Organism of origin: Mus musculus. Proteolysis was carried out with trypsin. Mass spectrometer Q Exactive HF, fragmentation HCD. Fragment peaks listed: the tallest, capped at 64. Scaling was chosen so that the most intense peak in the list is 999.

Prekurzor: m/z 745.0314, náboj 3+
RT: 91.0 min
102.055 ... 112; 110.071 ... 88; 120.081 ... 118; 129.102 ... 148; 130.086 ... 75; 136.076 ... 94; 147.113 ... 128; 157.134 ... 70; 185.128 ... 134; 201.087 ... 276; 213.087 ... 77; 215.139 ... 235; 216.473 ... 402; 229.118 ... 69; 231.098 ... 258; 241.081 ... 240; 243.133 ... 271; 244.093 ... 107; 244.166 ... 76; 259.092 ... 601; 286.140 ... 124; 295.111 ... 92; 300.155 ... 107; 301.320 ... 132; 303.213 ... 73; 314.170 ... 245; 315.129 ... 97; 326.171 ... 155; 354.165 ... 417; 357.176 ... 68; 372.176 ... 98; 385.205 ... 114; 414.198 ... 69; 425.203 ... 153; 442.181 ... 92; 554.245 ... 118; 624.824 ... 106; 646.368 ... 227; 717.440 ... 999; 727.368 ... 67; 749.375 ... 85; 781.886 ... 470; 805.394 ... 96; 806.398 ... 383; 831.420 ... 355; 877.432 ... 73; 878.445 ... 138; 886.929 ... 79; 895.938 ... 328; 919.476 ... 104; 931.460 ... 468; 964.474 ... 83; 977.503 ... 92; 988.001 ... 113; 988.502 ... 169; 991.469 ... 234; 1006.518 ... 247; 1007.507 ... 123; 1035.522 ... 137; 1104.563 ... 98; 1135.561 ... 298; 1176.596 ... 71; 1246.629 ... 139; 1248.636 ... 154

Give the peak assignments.
y1 +K	147.11
y2 +R	303.21
y6	749.38
y7 +G	806.40
y8 +L	919.48
y9 +S	1006.52
y10 +E	1135.56
y11 +I	1248.64
y11(2+)	624.82
y14(2+) +ANE	781.89
y15(2+) +V	831.42
y16(2+) +E	895.94
y17(2+) +A	931.46
y18(2+) +I	988.00
b2 +EE	259.09
b3 +I	372.18
y1-18	129.10
y1-17	130.09
y9-18	988.50
y16-18(2+)	886.93
b2-18	241.08
b3-18	354.17
b4-18	425.20
b5-18	554.25
a1	102.06
a2	231.10
int. IA-28	157.13
int. IA	185.13
int. AE	201.09
int. EI-28	215.14
int. EV	229.12
int. EI	243.13
int. NE	244.09
int. AEV	300.16
int. EIA	314.17
int. ANE	315.13
int. NEI	357.18
int. EVAN	414.20

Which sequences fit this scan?
EEIAEVANEIESLGSTEERK
Est. probability: 0.99

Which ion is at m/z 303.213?
m/z 303.213: y2, the last 2 residues (RK), charge 1+.

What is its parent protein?
Cytohesin-1 (Cyth1, Q9QX11), residues 39 to 58 (not unique: other genes encoding it, 1).